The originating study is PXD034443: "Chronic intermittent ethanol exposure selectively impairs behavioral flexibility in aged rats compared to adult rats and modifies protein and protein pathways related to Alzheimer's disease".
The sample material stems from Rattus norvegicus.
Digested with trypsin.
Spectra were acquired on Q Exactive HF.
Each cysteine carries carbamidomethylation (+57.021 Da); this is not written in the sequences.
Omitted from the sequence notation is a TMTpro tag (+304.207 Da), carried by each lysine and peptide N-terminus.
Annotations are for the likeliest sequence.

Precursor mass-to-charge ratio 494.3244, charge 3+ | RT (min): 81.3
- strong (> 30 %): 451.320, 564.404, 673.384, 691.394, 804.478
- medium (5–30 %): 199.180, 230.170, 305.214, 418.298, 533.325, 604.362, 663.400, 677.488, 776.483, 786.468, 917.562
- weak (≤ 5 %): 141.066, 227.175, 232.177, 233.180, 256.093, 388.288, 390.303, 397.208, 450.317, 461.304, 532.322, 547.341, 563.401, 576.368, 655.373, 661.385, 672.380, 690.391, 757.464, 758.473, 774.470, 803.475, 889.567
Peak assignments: 451.320 is y1+, 564.404 is y2+, 677.488 is y3+, 418.298 is b1+, 533.325 is b2+, 604.362 is b3+, 691.394 is b4+, 804.478 is b5+, 917.562 is b6+, 673.384 is b4-H2O+, 786.468 is b5-H2O+, 390.303 is a1+, 576.368 is a3+, 663.400 is a4+, 776.483 is a5+, 889.567 is a6+, 199.180 is int LI-CO, 227.175 is int LI, 305.214 is whole tag
Hits:
- LDASLIIK [very strong, 99%]
Calculated mass: 1479.9522 Da | Intensity explained: 93% | Bond coverage: 7 of 7 | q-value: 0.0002 | Species: Rattus norvegicus | Observed mass: 1479.951 Da